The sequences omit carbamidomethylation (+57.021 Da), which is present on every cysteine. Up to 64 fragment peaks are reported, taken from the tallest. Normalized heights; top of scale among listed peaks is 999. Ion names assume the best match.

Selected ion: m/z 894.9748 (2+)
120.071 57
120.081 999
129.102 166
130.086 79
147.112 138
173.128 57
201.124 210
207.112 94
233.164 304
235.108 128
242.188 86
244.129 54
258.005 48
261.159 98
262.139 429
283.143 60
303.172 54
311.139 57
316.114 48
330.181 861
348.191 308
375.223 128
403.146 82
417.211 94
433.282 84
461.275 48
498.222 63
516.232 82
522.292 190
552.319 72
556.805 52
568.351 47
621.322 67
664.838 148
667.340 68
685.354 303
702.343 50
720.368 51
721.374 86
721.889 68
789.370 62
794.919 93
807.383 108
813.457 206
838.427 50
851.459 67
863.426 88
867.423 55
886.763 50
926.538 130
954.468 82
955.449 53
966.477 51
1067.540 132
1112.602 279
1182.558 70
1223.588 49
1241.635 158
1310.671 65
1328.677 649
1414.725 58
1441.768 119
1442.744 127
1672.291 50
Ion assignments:
y1: 147.112
y2: 262.139
y3: 375.223
y4: 522.292
y5: 685.354
y6: 813.457
y7: 926.538
y9: 1112.602
y9++: 556.805
y10: 1241.635
y10++: 621.322
y11: 1328.677
y11++: 664.838
y12: 1441.768
y12++: 721.374
y13++: 794.919
y14++: 838.427
b2: 201.124
b3: 348.191
b4: 461.275
b8: 863.426
b12: 1414.725
y1-H2O: 129.102
y1-NH3: 130.086
y2-H2O: 244.129
y5-H2O: 667.340
y11-H2O: 1310.671
b3-H2O: 330.181
a2: 173.128
a4: 433.282
internal-SF-CO: 207.112
internal-FI-CO: 233.164
internal-SF: 235.108
internal-IK: 242.188
internal-FI: 261.159
internal-YF-CO: 283.143
internal-YF: 311.139
internal-EGE: 316.114
internal-SEGE: 403.146
internal-IKYF: 552.319
F immonium: 120.081
Ranked matches:
1. LSFISEGEIKYFIDK [firm, 99%]
PTMs: none
Molecular formula: C85H129N17O25
Error: +0.3 ppm
Matched intensity: 83%

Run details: Experimental condition: run type: standard. Note that fragmentation was by HCD. The peptides are synthetic standards.